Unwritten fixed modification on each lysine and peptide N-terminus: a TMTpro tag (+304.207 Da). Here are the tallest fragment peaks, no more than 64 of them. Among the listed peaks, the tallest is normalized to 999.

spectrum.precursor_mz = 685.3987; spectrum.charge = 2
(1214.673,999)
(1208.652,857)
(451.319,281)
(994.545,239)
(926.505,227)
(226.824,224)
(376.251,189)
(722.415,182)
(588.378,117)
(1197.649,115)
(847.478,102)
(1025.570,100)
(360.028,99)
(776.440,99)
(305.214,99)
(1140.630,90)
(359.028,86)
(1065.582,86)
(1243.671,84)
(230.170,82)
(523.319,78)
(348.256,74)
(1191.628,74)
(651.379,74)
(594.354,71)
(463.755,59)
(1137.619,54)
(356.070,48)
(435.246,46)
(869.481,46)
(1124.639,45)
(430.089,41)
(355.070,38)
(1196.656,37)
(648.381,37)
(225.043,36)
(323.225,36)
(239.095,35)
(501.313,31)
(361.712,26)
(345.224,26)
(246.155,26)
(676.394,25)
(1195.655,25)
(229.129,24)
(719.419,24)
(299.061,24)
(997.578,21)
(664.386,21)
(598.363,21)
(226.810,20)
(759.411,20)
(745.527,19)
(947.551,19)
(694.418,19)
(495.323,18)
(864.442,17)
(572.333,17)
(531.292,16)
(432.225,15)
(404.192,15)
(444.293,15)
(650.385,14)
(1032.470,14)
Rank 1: AFAGAFGVVAR (confidence 0.99)
Mods: only the fixed ones | Theoretical neutral mass: 1368.7839 Da | Mass error: -0.7 ppm | Explained intensity: 33% | Bond coverage: 9 of 10 | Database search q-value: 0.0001
Fragment annotation:
246.155	y2
345.224	y3
444.293	y4
501.313	y5
648.381	y6
719.419	y7
776.440	y8
847.478	y9
994.545	y10
376.251	b1
523.319	b2
594.354	b3
651.379	b4
722.415	b5
869.481	b6
926.505	b7
1025.570	b8
1124.639	b9
229.129	y2-NH3
759.411	y8-NH3
348.256	a1
495.323	a2
694.418	a5
997.578	a8
676.394	precursor-H2O++
305.214	whole tag

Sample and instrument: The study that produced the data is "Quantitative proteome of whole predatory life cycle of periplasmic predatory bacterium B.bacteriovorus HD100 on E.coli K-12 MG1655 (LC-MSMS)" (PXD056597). Biological source: Bdellovibrio bacteriovorus HD100. Proteolysis was carried out with trypsin. The mass spectrometer used for acquisition was Orbitrap Fusion Lumos.